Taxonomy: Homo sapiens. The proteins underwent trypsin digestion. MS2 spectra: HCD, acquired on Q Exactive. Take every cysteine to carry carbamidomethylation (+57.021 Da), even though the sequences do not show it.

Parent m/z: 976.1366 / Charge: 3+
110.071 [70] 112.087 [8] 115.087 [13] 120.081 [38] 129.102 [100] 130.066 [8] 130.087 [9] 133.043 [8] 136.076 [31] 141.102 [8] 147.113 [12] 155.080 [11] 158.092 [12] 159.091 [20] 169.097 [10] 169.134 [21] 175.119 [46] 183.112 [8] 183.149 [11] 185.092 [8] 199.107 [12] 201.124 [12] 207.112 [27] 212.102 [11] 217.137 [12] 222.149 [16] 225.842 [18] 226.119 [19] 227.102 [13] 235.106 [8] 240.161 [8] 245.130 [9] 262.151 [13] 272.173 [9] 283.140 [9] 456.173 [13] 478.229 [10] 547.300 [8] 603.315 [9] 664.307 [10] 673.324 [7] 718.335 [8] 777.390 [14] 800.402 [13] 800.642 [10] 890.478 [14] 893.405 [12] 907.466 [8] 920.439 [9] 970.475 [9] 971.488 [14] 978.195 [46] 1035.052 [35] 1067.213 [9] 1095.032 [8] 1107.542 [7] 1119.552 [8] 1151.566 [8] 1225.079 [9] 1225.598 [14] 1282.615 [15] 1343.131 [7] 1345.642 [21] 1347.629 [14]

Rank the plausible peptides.
- SFKDFLSCRPTEIPENDILLCESR (0.99)

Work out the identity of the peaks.
| m/z | ion |
|---|---|
| 175.119 | y(1) +R |
| 262.151 | y(2) +S |
| 664.307 | y(5) +LCE |
| 777.390 | y(6) +L |
| 890.478 | y(7) +I |
| 1119.552 | y(9) +ND |
| 1345.642 | y(11) +PE |
| 673.324 | y(11)++ |
| 971.488 | y(16)++ |
| 1095.032 | y(18)++ +SC |
| 1151.566 | y(19)++ +L |
| 1225.079 | y(20)++ +F |
| 1282.615 | y(21)++ +D |
| 235.106 | b(2) +SF |
| 478.229 | b(4) +KD |
| 158.092 | y(1)-NH3 |
| 207.112 | a(2) |
| 970.475 | prec-NH3+++ |
| 456.173 | int PEND |
| 112.087 | imm R-NH3 |
| 120.081 | imm F |
| 133.043 | imm C(cam) |

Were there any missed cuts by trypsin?
1, located after K3.

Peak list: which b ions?
b2 and b4.

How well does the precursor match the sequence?
The calculated m/z comes out at 976.1406, for an error of -4.1 ppm.

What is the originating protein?
Protein polybromo-1 (PBRM1, Q86U86), residues 1237 to 1260.